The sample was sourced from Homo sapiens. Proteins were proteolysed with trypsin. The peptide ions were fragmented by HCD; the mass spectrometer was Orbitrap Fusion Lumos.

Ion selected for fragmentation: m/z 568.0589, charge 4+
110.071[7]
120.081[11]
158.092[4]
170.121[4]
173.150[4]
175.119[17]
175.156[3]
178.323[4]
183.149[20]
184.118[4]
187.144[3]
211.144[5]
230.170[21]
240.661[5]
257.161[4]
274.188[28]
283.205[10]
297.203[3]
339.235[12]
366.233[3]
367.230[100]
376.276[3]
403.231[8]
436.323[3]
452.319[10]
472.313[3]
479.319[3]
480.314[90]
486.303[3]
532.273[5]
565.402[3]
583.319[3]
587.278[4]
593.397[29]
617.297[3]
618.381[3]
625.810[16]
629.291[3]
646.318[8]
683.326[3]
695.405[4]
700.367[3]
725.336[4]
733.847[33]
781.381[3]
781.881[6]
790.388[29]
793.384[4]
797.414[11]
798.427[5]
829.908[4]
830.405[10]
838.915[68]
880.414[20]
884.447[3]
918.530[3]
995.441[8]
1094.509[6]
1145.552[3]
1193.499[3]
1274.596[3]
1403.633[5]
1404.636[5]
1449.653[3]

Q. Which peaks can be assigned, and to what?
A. 110.071 imm. H, 120.081 imm. F, 158.092 y1-NH3, 175.119 y1, 183.149 LP-CO internal, 184.118 b1 2+, 211.144 LP internal, 230.170 tag ion, 240.661 b2 2+, 257.161 y2-NH3, 274.188 y2, 297.203 b3 2+, 339.235 a1, 367.230 b1, 403.231 y3, 452.319 a2, 480.314 b2, 532.273 y4, 565.402 a3, 583.319 PLTDR internal, 593.397 b3, 617.297 y10-NH3 2+, 625.810 y10 2+, 629.291 y5-NH3, 646.318 y5, 683.326 y11 2+, 695.405 b10 2+, 725.336 y12-NH3 2+, 733.847 y12 2+, 781.381 y13-H2O 2+, 781.881 y13-NH3 2+, 790.388 y13 2+, 793.384 y6, 829.908 y14-H2O 2+, 830.405 y14-NH3 2+, 838.915 y14 2+, 880.414 y7, 995.441 y8, 1094.509 y9, 1449.653 y12-NH3

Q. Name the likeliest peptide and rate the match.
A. [TMT6plex]-HLLPLTDRVDSFNEEVR, 0.99